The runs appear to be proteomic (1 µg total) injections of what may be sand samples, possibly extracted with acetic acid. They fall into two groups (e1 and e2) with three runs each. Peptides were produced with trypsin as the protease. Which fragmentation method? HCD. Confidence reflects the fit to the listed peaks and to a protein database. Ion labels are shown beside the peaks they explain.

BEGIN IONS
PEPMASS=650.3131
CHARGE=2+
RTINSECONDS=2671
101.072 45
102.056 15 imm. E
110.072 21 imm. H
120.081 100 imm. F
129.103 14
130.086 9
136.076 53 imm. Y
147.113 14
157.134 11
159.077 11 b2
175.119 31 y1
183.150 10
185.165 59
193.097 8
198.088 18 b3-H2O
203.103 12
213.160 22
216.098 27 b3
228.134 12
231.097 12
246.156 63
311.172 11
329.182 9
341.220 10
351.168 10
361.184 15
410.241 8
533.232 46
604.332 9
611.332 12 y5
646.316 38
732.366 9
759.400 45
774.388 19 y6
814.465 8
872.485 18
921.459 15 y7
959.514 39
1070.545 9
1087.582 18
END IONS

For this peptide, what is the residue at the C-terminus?
Arginine, i.e. R.

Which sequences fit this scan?
TGGYFYGEHLR
Conf.: 99%
Other candidates: none in contention

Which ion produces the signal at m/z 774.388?
mz=774.388; ion=y6; description=the last 6 residues (YGEHLR), charge 1+